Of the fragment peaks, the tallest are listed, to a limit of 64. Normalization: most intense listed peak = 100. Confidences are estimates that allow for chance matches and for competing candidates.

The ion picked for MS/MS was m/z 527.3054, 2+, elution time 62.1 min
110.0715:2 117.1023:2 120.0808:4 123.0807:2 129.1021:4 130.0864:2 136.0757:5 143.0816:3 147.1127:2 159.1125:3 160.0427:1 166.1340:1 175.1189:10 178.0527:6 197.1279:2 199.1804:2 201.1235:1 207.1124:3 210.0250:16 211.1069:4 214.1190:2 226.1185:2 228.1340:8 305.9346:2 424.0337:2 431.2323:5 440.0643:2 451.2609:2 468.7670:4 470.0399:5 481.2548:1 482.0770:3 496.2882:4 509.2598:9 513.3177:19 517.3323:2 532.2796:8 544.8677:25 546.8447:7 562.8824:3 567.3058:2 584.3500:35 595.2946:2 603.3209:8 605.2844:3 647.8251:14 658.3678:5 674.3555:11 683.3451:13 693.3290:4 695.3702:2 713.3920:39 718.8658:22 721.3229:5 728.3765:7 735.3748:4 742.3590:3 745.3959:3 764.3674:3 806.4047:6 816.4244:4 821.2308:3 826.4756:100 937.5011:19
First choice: VQLEAPQLR (confidence 0.99)
Formula: C46H80N14O14 | Mass error: -1.5 ppm | Matched intensity: 49% | Backbone bonds with an ion: 5 of 8 | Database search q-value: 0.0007 | Source protein: riboflavin kinase (CHLRE_01g025250v5, A0A2K3E6B3) | Species: Chlamydomonas reinhardtii | Precursor neutral mass: 1052.596 Da | Order taken from the database: V1-Q2, P6-L8
Identified fragments: 175.1189 = y(1)+, 513.3177 = y(4)+, 584.3500 = y(5)+, 713.3920 = y(6)+, 826.4756 = y(7)+, 228.1340 = b(2)+, 496.2882 = y(4)-NH3+, 937.5011 = y(8)-NH3+, 468.7670 = y(8)-H2O++, 211.1069 = b(2)-NH3+, 226.1185 = internal-PQ

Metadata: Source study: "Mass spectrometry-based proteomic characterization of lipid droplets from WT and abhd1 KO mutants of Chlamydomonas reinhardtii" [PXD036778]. This sample is of Chlamydomonas reinhardtii origin. Conditions of this sample: material: isolated lipid droplets; treatment: nitrogen starvation; genotype: abhd1-1 knockout. Enzyme used for proteolysis: trypsin. The mass spectrometer was Q Exactive HF.